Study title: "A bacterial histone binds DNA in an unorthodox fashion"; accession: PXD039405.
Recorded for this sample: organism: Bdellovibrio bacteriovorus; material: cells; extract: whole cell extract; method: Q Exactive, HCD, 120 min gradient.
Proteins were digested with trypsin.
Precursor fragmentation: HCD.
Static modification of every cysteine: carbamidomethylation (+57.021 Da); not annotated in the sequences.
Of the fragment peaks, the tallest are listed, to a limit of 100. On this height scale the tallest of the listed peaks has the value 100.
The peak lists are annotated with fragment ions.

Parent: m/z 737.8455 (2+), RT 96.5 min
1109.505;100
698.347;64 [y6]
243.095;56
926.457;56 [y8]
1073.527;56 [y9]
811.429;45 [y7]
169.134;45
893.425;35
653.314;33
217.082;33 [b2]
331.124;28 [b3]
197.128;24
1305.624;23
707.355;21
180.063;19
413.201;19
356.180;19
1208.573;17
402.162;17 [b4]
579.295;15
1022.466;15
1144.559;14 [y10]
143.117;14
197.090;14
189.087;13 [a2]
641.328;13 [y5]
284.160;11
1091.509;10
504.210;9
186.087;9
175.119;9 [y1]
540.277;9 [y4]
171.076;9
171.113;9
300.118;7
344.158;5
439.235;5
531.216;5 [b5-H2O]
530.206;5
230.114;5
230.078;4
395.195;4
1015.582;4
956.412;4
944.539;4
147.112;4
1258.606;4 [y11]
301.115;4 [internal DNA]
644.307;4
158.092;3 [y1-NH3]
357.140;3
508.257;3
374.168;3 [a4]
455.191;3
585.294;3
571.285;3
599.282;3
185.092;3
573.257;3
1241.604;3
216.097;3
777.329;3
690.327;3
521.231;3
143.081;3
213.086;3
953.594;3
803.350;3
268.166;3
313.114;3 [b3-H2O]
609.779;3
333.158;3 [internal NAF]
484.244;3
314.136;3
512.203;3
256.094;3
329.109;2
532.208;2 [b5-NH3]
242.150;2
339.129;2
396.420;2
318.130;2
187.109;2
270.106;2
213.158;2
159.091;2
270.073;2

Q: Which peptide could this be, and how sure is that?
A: TDNAFDLGTTTYR
Estimated confidence: almost certain, 99%

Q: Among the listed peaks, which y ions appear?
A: y1, y4, y5, y6, y7, y8, y9, y10 and y11.

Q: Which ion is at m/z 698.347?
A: m/z 698.347, ion y6, the last 6 residues (GTTTYR), charge 1+.